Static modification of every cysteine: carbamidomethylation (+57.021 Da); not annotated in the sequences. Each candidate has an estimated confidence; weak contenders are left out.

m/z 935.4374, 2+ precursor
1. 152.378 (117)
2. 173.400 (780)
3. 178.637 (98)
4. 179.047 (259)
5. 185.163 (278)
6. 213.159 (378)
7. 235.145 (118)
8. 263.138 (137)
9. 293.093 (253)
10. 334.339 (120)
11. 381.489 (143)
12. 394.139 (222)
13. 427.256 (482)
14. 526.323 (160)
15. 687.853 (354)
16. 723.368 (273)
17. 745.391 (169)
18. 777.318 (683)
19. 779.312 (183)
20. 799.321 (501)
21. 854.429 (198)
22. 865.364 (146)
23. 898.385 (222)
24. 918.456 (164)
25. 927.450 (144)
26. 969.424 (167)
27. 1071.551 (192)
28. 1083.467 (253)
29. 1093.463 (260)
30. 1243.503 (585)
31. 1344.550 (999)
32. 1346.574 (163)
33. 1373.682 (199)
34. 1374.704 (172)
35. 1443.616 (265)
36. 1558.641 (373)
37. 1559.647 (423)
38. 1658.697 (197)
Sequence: LVVDVTCNAVNEEHAAE (very high)
Mods: only the fixed ones | Error: +1.5 ppm | Share of listed intensity explained: 49% | Backbone bonds with an ion: 9 of 16 | Source protein: NAD-dependent malic enzyme (FEAC_08740, A0A0D8FVY8) | Protein's organism: Ferrimicrobium acidiphilum | Precursor neutral mass: 1868.860 Da | Termini: one end was not made by the enzyme | Order not fixed by the main ion series: L1-V2, N11-E17
What each peak is: y12 = 1344.550; y11 = 1243.503; y7 = 799.321; b4 = 427.256; y14 M+1 = 1559.647; b2 = 213.159; y14 = 1558.641; a2 = 185.163; y13 = 1443.616; y10 = 1083.467; y8 = 898.385; b10 = 1071.551; y9 = 969.424; b5 = 526.323

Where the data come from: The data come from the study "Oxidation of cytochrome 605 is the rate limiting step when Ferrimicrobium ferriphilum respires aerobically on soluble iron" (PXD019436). Species sampled: Ferrimicrobium acidiphilum DSM 19497. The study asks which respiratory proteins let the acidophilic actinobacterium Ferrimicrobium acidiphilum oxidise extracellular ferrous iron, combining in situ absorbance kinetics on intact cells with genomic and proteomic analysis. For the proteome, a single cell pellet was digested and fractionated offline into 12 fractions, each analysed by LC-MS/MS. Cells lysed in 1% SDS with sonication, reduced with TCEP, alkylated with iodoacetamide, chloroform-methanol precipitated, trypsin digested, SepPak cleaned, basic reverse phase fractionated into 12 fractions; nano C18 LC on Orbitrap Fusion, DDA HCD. Conditions of this sample: run type: fraction series; strain: DSM 19497; material: cells; fraction: basic reverse phase fraction 06. Digestion enzyme: trypsin. Instrument: Orbitrap Fusion (fragmentation by HCD).